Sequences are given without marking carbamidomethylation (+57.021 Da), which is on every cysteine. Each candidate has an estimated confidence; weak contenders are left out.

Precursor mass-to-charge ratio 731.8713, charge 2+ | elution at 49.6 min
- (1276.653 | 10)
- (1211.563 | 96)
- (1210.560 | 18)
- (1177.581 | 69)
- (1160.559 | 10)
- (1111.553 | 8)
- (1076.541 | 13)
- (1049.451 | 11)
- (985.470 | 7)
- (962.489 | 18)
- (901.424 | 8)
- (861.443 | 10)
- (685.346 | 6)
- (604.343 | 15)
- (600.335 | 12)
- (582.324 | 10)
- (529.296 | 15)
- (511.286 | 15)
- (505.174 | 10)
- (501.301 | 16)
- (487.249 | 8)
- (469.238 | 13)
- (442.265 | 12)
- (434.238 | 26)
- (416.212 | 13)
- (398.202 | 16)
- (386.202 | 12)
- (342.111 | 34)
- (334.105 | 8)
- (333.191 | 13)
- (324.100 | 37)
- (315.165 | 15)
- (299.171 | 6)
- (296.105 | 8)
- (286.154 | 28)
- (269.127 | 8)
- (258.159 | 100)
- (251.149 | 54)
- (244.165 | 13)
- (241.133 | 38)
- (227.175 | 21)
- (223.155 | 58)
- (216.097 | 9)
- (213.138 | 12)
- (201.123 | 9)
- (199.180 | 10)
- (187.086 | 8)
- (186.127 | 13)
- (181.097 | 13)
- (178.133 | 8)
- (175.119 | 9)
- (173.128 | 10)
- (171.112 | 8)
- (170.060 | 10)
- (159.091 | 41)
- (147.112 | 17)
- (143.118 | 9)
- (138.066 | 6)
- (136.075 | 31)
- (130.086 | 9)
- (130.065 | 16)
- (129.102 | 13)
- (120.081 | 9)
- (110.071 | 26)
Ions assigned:
- 147.112: y1 +K
- 333.191: y2 +W
- 434.238: y3 +T
- 604.343: y5 +GI
- 861.443: y7 +EQ
- 962.489: y8 +T
- 1076.541: y9 +N
- 1177.581: y10 +T
- 1276.653: y11 +V
- 286.154: b2 +WV
- 129.102: y1-H2O
- 130.086: y1-NH3
- 1160.559: y10-NH3
- 258.159: a2
- 299.171: internal QGI
- 315.165: internal VTN
- 416.212: internal VTNT
- 159.091: W immonium
Proposed peptide: WVTNTEQGITWK, 99%
PTMs: none
Elemental formula: C67H99N17O20
Monoisotopic mass: 1461.7252 Da
Precursor mass error: +1.9 ppm
Matched intensity: 35%
Backbone bonds with an ion: 9 of 11
Protein: Uncharacterized protein LOC116299739 (LOC116299739, A0A6P8IAS4)
Residues: 193-204
Neutral mass: 1461.728 Da
Order not fixed by the main ion series: E6-Q7, G8-I9

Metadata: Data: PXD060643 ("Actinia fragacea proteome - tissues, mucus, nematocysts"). Sample from Actinia fragacea. The sample: material: nematocysts; extract: SDT buffer protein extract, trypsin digest. Proteolysis was carried out with trypsin. Measured on Q Exactive HF.